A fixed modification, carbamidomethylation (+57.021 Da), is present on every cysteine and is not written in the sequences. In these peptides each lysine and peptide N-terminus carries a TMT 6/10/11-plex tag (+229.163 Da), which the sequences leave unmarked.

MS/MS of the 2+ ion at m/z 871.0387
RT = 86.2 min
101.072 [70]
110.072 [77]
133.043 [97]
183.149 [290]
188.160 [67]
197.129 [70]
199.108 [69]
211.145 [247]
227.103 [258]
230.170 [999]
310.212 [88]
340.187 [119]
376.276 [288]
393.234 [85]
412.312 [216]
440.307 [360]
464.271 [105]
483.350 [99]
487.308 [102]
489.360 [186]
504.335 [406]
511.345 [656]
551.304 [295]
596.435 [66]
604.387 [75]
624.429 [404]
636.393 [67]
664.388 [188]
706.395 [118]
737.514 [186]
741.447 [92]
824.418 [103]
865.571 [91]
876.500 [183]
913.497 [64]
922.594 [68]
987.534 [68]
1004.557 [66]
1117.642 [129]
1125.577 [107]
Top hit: PIAILQGLSDQK
ID confidence: firm
PTMs: only the fixed ones
Formula: C73[13C]8H139N17[15N]2O22
Mass error: +4.4 ppm
Intensity explained: 62%
Protein match: Titin (Ttn, A2ASS6)
Residues: 2361-2372
Protein's organism: Mus musculus
Precursor neutral mass: 1740.063 Da
Stretches of unproven order: P1-I2, S9-D10
Annotation: 230.17 = tag ion | 511.35 = b_3+ | 504.34 = y_2+ | 624.43 = b_4+ | 440.31 = b_2+ | 376.28 = y_1+ | 412.31 = a_2+ | 737.51 = b_5+ | 876.50 = y_6+ | 1117.64 = y_8+ | 706.40 = y_4+ | 487.31 = y_2-NH3+ | 483.35 = a_3+ | 865.57 = b_6+ | 101.07 = Imm-Q | 987.53 = y_7-NH3+ | 922.59 = b_7+ | 596.44 = a_4+ | 1004.56 = y_7+

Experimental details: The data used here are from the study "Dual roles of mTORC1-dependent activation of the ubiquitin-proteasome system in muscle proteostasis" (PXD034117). The biological material was derived from Mus musculus. Experimental condition: material: skeletal muscle. The enzyme used for digestion was trypsin. Instrument | Q Exactive HF.